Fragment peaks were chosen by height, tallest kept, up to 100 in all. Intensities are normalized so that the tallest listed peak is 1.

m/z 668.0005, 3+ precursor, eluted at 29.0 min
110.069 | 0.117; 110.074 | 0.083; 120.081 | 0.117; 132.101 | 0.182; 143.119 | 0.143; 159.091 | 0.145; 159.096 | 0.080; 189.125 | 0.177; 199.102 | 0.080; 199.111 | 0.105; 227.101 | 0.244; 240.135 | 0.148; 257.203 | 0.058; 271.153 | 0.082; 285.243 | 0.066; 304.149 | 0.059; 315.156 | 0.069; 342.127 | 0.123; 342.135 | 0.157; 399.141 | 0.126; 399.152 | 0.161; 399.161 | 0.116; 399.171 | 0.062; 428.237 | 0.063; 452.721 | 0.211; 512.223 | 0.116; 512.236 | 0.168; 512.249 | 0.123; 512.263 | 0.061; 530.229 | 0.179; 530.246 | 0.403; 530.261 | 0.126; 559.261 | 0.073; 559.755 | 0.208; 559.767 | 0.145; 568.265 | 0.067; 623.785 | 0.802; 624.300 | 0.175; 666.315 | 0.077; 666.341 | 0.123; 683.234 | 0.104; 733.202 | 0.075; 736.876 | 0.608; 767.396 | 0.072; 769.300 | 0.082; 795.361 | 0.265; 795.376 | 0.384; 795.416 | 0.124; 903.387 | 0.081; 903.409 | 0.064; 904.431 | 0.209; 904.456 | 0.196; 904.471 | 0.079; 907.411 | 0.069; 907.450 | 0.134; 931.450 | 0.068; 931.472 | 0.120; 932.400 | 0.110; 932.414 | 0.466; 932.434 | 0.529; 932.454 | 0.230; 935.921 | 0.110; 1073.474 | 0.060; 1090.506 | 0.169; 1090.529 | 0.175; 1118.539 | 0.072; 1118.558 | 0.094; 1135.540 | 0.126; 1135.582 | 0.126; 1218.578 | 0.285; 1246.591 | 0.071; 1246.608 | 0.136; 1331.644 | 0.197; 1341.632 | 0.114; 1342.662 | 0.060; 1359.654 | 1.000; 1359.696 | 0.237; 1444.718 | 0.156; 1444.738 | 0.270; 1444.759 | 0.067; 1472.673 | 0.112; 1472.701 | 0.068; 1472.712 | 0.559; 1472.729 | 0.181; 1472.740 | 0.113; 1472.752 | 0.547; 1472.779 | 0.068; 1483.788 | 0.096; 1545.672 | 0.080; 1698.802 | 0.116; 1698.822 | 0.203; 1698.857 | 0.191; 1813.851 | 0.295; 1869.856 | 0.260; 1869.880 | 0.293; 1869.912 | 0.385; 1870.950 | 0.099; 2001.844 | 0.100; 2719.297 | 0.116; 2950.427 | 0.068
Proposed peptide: YFREAQHWQLLPEDGI - near certain
Monoisotopic mass: 2000.9745 Da
Precursor error: +2.6 ppm
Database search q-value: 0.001
Protein match: Semaphorin-7A (SEMA7A, O75326)
Neutral mass: 2000.980 Da
Fragment annotation:
110.069,H immonium
120.081,F immonium
132.101,y1
159.091,W immonium
189.125,y2
304.149,y3
342.127,int PED
399.152,int PEDG
512.236,y5-H2O
530.246,y5
559.767,b8²⁺
623.785,b9²⁺
736.876,b11²⁺
795.376,b6
907.450,b14²⁺
932.434,b7
1118.539,b8
1218.578,a9
1246.591,b9
1341.632,b10-H2O
1359.654,b10
1444.738,a11
1472.740,b11
1698.822,b13
1813.851,b14

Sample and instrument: Organism(s): Homo sapiens. Sample conditions: run type: fraction series; strain: IHW09084; material: HLA-homozygous B lymphoblastoid cells; medium: RPMI with 15% fetal bovine serum and sodium pyruvate; extract: HLA-DQ-bound peptides (SPVL3 antibody affinity eluate); fraction: RP-HPLC fraction 24. The workflow contained no protease digestion step. Instrument of acquisition: TripleTOF 5600.